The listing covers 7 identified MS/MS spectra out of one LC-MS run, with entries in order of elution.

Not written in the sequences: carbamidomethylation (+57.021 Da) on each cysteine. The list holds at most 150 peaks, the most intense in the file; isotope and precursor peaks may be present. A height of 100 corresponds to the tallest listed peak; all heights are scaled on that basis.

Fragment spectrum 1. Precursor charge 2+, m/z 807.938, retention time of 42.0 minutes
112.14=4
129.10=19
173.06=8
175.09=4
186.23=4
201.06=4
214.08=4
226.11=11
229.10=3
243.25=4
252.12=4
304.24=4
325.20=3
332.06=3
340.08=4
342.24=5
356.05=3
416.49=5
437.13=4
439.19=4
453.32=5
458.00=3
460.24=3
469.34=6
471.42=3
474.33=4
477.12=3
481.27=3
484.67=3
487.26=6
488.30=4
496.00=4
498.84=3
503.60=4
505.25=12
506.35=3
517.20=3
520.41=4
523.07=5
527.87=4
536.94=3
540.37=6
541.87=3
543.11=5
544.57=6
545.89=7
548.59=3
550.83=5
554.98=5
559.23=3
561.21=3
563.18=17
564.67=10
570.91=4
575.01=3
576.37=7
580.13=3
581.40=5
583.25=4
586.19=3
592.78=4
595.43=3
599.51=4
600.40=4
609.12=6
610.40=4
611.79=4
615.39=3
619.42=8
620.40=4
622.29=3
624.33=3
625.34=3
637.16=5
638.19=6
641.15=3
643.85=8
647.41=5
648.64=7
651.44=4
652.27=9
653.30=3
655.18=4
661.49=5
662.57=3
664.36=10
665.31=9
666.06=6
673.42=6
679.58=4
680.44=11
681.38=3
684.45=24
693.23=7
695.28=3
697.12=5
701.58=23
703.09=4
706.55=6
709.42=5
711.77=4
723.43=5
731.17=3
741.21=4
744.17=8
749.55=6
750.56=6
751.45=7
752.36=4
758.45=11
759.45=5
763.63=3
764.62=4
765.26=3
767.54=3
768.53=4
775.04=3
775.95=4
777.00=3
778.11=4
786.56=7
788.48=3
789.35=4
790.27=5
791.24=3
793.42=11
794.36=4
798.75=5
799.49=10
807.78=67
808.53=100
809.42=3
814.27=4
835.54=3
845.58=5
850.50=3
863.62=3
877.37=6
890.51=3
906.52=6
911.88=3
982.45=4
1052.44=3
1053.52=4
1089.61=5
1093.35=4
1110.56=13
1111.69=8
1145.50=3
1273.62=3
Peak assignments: y4 = 563.18, y5 +T = 664.36, y6 +E = 793.42, y7 +I = 906.52, y8 +F = 1053.52, y9 +G = 1110.56, y10 +Y = 1273.62, y11++ +K = 701.58, y12++ +N = 758.45, b2 +VN = 214.08, b3 +K = 342.24, b4 +Y = 505.25, b6 +GF = 709.42, b9 +IET = 1052.44, y1-H2O = 129.10, b3-NH3 = 325.20, b4-H2O = 487.26, b4 M+1 = 506.35, y6 M+1 = 794.36, y9 M+1 = 1111.69
Candidate: VNKYGFIETPYRK
Confidence: 98%
Not ruled out: nothing close
Theoretical neutral mass: 1613.8566 Da
Cleavages seen: 9 of 12

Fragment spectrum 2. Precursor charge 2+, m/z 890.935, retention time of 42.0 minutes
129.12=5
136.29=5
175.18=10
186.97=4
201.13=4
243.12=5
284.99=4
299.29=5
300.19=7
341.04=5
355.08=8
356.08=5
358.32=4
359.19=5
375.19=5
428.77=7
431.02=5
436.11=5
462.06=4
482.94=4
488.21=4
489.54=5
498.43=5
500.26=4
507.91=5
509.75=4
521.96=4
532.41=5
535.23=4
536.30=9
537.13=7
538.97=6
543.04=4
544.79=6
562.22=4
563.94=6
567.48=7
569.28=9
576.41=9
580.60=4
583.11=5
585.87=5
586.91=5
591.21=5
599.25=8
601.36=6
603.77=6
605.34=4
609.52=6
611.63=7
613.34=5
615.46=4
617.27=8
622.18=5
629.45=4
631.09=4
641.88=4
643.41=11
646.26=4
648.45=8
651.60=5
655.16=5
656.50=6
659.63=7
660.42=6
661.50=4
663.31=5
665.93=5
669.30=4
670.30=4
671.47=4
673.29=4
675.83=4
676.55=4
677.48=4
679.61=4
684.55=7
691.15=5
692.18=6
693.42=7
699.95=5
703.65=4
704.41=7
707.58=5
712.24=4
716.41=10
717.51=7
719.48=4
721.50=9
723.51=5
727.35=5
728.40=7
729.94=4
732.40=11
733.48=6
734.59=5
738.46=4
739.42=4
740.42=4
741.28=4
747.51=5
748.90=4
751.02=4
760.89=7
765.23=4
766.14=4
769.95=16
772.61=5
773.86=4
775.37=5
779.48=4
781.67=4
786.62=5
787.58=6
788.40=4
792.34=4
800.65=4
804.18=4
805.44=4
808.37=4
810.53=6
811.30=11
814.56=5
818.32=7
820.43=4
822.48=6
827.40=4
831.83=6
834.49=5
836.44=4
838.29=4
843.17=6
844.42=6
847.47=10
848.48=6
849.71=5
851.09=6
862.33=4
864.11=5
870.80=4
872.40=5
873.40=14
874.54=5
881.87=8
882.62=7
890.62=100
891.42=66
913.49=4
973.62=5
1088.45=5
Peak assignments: y1 +R = 175.18, y3 +AE = 375.19, y4 +I = 488.21, y5 +E = 617.27, y6 +V = 716.41, y8 +EK = 973.62, y9 +D = 1088.45, y10++ +E = 609.52, b2 +LE = 243.12, b3 +G = 300.19, b6 +YTE = 693.42, b7 +D = 808.37, prec-H2O++ = 881.87
Candidate: LEGYTEDEKVEIAER
Confidence: 99%
Not ruled out: nothing close
Theoretical neutral mass: 1779.8527 Da
Cleavages seen: 10 of 14

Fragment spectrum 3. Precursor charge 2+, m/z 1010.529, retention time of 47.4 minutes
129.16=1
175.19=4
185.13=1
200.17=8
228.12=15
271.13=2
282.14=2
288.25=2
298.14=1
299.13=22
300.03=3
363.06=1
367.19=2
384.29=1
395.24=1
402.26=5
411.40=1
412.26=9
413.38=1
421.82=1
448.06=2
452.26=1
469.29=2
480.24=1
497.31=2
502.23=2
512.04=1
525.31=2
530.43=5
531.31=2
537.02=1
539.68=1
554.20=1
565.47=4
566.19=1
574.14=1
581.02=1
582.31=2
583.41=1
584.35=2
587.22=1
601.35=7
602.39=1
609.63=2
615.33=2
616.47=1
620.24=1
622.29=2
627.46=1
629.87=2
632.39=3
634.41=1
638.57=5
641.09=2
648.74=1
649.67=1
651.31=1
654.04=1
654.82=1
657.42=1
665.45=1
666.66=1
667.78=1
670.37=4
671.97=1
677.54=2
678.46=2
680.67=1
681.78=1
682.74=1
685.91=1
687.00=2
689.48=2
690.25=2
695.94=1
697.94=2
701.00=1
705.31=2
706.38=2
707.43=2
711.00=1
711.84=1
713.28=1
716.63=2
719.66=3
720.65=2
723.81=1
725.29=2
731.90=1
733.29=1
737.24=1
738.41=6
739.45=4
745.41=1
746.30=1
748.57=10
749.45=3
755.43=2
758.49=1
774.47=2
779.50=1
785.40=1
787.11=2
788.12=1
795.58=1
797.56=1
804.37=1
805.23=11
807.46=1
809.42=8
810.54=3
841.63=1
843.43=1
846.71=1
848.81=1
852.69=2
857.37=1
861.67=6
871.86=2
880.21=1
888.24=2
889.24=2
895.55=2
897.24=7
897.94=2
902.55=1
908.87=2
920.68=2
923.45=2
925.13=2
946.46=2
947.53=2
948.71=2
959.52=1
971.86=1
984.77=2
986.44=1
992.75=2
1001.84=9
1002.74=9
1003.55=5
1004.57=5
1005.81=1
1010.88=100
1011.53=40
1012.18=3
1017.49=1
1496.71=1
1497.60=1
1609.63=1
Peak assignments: y1 +R = 175.19, y2 +L = 288.25, y3 +N = 402.26, y4 +Q = 530.43, y5 +A = 601.35, y6 +H = 738.41, y7 +A = 809.42, y8 +H = 946.46, y9 +G = 1003.55, y12++ +GSQ = 638.57, y14++ +GY = 748.57, y15++ +L = 805.23, y16++ +I = 861.67, y17++ +A = 897.24, b2 +NI = 228.12, b3 +A = 299.13, b4 +I = 412.26, b5 +L = 525.31, b6 +G = 582.31, b7 +Y = 745.41, b10 +GSQ = 1017.49, y5-NH3 = 584.35, y16-H2O++ = 852.69, b3-NH3 = 282.14, b4-NH3 = 395.24, b6-NH3 = 565.47, b8-NH3 = 785.40, a2 = 200.17, a5 = 497.31, a8 = 774.47, prec-H2O++ = 1001.84, b4 M+1 = 413.38, y4 M+1 = 531.31, y5 M+1 = 602.39, y6 M+1 = 739.45, y7 M+1 = 810.54
Candidate: NIAILGYGSQGHAHAQNLR
Confidence: 99%
Not ruled out: nothing close
Theoretical neutral mass: 2019.0399 Da
Cleavages seen: 15 of 18

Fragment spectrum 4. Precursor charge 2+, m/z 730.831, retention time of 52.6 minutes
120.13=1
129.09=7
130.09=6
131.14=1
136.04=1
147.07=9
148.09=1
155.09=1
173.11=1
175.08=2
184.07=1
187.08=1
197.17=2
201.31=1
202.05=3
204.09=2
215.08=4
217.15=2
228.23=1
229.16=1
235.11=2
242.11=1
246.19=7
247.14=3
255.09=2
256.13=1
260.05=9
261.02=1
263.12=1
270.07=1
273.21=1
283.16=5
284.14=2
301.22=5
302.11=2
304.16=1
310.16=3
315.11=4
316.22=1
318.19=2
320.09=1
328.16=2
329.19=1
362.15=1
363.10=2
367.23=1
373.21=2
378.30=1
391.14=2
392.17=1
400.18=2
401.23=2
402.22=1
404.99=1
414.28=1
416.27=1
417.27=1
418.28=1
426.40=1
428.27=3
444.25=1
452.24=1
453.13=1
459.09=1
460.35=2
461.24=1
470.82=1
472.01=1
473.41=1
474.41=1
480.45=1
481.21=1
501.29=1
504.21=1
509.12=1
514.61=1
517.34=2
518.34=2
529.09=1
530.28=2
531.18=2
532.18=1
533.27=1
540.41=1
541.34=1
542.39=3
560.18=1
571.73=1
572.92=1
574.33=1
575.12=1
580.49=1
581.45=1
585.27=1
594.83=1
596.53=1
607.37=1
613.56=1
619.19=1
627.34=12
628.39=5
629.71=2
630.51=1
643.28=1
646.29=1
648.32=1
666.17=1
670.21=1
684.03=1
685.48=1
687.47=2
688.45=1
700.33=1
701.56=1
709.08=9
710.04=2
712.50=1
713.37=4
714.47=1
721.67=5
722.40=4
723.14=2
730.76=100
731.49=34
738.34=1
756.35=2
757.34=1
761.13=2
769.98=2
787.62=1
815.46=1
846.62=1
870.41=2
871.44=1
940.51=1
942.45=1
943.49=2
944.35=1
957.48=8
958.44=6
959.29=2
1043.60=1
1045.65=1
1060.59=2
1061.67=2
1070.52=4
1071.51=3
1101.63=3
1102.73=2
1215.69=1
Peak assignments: y1 +K = 147.07, y2 +Y = 310.16, y4 +GY = 530.28, y5 +P = 627.34, y6 +E = 756.35, y7 +N = 870.41, y8 +S = 957.48, y9 +L = 1070.52, b2 +AG = 129.09, b3 +M = 260.05, b4 +M = 391.14, b5 +L = 504.21, y6-H2O = 738.34, b3-H2O = 242.11, b4-H2O = 373.21, prec-H2O++ = 721.67, imm(Y) = 136.04, y5 M+1 = 628.39, y7 M+1 = 871.44, y8 M+1 = 958.44
Candidate: AGMMLSNEPGYYK
Confidence: 99%
Not ruled out: nothing close
Theoretical neutral mass: 1459.6476 Da
Cleavages seen: 10 of 12

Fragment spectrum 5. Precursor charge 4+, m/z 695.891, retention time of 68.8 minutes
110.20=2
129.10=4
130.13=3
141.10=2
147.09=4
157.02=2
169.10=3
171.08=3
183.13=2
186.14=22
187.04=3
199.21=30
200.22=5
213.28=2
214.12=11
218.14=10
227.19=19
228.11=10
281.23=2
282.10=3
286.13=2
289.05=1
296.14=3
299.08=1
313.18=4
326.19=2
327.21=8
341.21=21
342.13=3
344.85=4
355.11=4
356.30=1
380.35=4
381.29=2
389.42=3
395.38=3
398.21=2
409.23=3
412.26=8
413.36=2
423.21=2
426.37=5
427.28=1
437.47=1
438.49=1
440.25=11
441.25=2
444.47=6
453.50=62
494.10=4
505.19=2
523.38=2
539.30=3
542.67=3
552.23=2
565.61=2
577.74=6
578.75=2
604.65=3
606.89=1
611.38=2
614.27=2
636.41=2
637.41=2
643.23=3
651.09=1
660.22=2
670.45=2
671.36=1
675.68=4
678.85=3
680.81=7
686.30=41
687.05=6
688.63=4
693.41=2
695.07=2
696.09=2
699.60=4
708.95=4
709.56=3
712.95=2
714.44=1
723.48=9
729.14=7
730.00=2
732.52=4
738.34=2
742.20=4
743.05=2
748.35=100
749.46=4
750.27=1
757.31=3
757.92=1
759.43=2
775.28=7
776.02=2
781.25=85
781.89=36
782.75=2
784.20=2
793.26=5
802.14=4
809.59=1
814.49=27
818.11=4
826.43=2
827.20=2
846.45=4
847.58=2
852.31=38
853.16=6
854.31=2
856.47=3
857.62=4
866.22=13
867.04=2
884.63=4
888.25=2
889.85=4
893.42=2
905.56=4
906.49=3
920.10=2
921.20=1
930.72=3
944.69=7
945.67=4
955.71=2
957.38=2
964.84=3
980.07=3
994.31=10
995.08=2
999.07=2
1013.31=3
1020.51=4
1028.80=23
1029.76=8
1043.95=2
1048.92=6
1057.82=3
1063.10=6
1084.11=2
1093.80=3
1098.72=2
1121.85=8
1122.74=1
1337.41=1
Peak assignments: y1 +K = 147.09, y2 +A = 218.14, y3 +H = 355.11, y6 +API = 636.41, y8 +LR = 905.56, y8++ = 453.50, y9 +D = 1020.51, y14++ = 723.48, y16++ +ER = 866.22, y18++ +ID = 980.07, y19++ +P = 1028.80, y19+++ = 686.30, y21+++ +GE = 748.35, y22+++ +V = 781.25, y23+++ +V = 814.49, y24+++ +N = 852.31, b2 +IL = 227.19, b3 +N = 341.21, b4 +V = 440.25, b5 +V = 539.30, y1-H2O = 129.10, a2 = 199.21, a3 = 313.18, a4 = 412.26, b4 M+1 = 441.25
Candidate: ILNVVGEPIDERGPVATDLRAPIHAK
Confidence: 99%
Not ruled out: nothing close
Theoretical neutral mass: 2779.5345 Da
Cleavages seen: 14 of 25

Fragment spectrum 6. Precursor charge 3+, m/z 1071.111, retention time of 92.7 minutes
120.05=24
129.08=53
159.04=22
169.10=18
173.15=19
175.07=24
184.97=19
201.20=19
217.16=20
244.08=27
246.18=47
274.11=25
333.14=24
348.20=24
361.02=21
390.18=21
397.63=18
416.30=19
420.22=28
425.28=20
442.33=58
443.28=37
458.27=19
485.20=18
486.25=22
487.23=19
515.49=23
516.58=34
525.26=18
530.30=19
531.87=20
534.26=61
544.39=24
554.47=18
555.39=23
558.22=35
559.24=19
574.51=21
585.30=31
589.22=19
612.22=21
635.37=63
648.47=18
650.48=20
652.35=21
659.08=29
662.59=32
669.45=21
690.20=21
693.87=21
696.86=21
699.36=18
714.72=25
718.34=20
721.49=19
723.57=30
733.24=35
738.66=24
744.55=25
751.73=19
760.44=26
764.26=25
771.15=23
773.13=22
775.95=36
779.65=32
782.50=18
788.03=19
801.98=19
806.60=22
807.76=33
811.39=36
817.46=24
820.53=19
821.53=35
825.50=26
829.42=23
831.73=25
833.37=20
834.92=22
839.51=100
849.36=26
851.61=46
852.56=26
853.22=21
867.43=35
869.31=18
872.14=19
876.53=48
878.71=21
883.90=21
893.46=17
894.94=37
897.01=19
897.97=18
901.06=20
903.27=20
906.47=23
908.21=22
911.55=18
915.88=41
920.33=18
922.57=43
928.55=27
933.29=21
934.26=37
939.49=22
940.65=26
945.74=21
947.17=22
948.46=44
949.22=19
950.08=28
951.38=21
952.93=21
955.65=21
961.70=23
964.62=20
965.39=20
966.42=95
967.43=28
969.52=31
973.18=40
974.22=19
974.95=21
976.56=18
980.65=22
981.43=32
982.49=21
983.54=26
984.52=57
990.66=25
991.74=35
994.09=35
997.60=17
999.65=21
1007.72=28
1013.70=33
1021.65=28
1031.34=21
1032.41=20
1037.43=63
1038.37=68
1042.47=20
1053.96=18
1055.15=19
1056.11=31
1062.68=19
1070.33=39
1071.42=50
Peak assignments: y1 +R = 175.07, y3 +TG = 333.14, y4 +S = 420.22, y5 +N = 534.26, y6 +T = 635.37, y9 +DSE = 966.42, y10 +A = 1037.43, y15++ = 829.42, b2 +KD = 244.08, b5 +QAD = 558.22, b6 +C = 718.34, b7 +M = 849.36, b16++ = 951.38, y8-H2O = 833.37, b4-H2O or b7++ = 425.28, imm(F) = 120.05, imm(W) = 159.04, y9 M+1 = 967.43
Candidate: KDQADCMGCLSQCLFSSWADSETNSTGR
Confidence: 99%
Not ruled out: nothing close
Theoretical neutral mass: 3210.3111 Da
Cleavages seen: 13 of 27

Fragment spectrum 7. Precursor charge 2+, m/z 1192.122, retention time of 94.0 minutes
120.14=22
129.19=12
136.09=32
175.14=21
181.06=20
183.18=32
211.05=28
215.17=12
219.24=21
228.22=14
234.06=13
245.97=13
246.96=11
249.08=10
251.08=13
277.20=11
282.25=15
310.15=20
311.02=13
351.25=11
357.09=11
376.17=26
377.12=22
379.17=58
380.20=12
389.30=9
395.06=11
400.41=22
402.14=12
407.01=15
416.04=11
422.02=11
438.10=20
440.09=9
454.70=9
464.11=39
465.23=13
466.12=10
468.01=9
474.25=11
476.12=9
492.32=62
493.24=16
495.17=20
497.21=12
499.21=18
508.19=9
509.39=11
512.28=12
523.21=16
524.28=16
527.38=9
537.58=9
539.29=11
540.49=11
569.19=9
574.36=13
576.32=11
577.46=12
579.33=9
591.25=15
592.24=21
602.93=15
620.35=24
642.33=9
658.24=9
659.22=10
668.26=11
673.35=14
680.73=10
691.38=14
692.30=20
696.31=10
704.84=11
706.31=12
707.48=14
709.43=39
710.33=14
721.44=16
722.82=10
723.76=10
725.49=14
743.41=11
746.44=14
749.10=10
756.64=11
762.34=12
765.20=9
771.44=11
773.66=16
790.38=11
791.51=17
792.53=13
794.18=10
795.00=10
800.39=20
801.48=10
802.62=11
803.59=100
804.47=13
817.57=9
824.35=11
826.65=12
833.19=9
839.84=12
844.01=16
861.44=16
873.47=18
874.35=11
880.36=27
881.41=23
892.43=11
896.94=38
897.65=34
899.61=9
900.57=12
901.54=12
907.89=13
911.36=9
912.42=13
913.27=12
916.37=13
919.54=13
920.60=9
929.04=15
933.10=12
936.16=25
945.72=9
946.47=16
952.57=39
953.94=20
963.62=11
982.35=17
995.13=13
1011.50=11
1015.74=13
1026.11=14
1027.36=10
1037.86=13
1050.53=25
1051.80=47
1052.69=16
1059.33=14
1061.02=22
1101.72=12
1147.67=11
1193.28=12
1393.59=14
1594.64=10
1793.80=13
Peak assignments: y1 +R = 175.14, y8 = 892.43, y10 +GT = 1050.53, y17++ = 896.94, y18++ +V = 946.47, y20++ +PL = 1051.80, b2 +(-17.03)-QA = 183.18, b3 +V = 282.25, b4 +P = 379.17, b5 +L = 492.32, b6 +V = 591.25, b8 +KA = 790.38, b9 +E = 919.54, y2-H2O = 228.22, b5-H2O = 474.25, b6-NH3 = 574.36, b9-H2O = 901.54, a4 = 351.25, imm(F) = 120.14, b4 M+1 = 380.20, b5 M+1 = 493.24, b9 M+1 = 920.60
Candidate: (-17.03)-QAVPLVKAEAPFVGTGMEETVAR
Confidence: 95%
Not ruled out: nothing close
Theoretical neutral mass: 2382.2253 Da
Cleavages seen: 10 of 22

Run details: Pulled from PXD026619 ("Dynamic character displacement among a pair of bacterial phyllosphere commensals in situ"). Species listed for the study: Rhizobium sp. Leaf68 and Sphingomonas sp. Leaf257. Proteins were digested with trypsin. Instrument and fragmentation method: Orbitrap Fusion, HCD. MS2 resolution: low (0.5 m/z tolerance).